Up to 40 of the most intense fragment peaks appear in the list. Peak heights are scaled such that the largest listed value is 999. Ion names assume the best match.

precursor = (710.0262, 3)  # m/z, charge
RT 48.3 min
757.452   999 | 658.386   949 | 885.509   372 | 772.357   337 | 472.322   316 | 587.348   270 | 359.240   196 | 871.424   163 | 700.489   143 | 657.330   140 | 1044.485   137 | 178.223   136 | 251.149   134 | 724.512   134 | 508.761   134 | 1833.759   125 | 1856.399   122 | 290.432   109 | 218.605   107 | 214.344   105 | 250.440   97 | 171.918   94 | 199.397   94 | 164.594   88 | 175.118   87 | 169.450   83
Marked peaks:
| m/z | ion |
|---|---|
| 175.118 | y1+ +R |
| 359.240 | y3+ +LA |
| 472.322 | y4+ +L |
| 587.348 | y5+ +D |
| 658.386 | y6+ +A |
| 757.452 | y7+ +V |
| 885.509 | y8+ +Q |
| 251.149 | b2+ +IH |
| 657.330 | b6+ |
| 772.357 | b7+ +D |
| 871.424 | b8+ +V |
Peptide call: IHTYAADVGDEAQVADLLAR [0.99]
Share of listed intensity explained: 70%; Backbone bonds with an ion: 11 of 19; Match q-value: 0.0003; Protein: Polyketide synthase (pks, Q3L885); Precursor neutral mass: 2127.057 Da

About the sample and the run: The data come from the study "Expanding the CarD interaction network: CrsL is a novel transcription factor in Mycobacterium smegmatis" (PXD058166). Sample: Mycolicibacterium smegmatis. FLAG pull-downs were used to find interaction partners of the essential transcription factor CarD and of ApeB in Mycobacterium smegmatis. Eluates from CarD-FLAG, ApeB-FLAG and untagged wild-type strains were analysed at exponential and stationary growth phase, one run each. Conditions of this sample: material: cells; genotype: ApeB-FLAG; treatment: anhydrotetracycline induction; dose: 10 ng/mL anhydrotetracycline; time: exponential phase (6 h); medium: Middlebrook 7H9 with 0.2% glycerol and 0.05% Tween 80; extract: anti-FLAG immunoprecipitation eluate. Proteolytic enzyme: trypsin. Acquisition: HCD on Orbitrap Fusion Lumos.